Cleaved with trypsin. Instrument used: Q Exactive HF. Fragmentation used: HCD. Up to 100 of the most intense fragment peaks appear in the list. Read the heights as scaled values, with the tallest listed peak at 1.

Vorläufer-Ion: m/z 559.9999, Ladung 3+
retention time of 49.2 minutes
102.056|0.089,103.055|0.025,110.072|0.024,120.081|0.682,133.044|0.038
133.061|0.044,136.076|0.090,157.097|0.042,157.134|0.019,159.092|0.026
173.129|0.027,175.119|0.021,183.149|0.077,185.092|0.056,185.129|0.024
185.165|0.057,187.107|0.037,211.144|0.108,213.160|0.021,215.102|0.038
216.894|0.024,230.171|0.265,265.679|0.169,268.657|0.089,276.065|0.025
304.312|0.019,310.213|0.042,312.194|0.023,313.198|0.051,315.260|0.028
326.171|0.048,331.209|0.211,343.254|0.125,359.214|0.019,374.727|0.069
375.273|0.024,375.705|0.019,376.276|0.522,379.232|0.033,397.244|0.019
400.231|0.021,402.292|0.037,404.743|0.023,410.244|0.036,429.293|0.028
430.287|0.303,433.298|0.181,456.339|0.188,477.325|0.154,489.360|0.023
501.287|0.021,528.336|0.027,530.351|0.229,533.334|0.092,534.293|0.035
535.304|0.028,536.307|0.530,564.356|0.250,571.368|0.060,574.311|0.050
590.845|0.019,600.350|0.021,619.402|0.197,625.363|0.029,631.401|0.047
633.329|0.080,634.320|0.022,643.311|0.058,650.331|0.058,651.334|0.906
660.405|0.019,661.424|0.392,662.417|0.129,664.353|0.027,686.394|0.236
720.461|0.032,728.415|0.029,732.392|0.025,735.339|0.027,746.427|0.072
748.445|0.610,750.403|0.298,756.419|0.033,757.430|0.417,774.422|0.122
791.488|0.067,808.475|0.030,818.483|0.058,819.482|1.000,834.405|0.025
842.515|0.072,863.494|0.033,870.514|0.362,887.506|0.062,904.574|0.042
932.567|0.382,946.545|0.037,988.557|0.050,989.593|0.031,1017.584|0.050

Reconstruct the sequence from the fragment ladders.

The precursor appears at m/z 559.9999 with charge 3+; its neutral mass is 1676.978 Da.

y series read C-terminus first; origin at water plus a proton (19.018):
y1 376.276: +357.258 = K(+229.16)
y2 477.325: +101.049 = T
y3 564.356: +87.031 = S
y5 808.475: +244.119 = a gap that fits F + P, or L/I + M (order open)
Between the last y ion and the whole peptide (MH+): 869.51 = an unread stretch

b series, N-terminal end first, starting from the mass of a proton (1.007):
b1 343.254: +342.247 = L/I with the terminal +229.16
b2 456.339: +113.085 = L/I
b3 571.368: +115.029 = D
b4 686.394: +115.026 = D
b5 757.430: +71.036 = A
b6 870.514: +113.084 = L/I
b7 1017.584: +147.070 = F

Between the cleavages of b 1017.584 and y 564.356, by the precursor mass: 97.05 = P

Record: peptide (+229.16)-LLDDALFPSTK(+229.16), matched; mass 1676.975 Da, calculated. These steps cannot tell L from I.

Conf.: almost certain, 99%
Ions assigned: y1+ 376.276, y2+ 477.325, y3+ 564.356, y4++ 331.209, y5+ 808.475, y5++ 404.743, b1+ 343.254, b2+ 456.339, b3+ 571.368, b4+ 686.394, b5+ 757.430, b6+ 870.514, b7+ 1017.584, a1+ 315.260, a6+ 842.515, a7+ 989.593, immonium F 120.081, tag ion 230.171